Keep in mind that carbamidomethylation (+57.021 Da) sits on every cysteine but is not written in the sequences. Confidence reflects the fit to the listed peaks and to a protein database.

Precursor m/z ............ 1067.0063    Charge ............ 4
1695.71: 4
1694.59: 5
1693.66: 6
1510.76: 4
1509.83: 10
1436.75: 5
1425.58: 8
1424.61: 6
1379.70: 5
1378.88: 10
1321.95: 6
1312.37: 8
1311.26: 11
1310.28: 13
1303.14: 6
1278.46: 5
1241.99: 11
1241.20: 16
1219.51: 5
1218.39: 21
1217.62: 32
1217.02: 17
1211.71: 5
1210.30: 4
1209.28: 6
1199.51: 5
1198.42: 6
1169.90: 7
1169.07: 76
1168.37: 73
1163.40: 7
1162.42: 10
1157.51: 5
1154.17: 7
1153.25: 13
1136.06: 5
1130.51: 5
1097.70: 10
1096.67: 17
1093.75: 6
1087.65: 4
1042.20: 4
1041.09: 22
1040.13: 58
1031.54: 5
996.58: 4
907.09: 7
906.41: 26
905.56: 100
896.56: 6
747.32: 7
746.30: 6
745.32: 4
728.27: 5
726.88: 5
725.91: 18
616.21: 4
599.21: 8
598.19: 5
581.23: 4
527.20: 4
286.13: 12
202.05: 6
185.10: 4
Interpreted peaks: no assignments
Interpretation: unassigned
Measured neutral mass: 4263.996 Da

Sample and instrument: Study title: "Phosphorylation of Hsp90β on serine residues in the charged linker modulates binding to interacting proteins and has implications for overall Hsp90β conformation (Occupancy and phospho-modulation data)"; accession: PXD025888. The sample analysed here came from Homo sapiens. MS instrument: Orbitrap Fusion. Fragment tolerance: 0.5 m/z.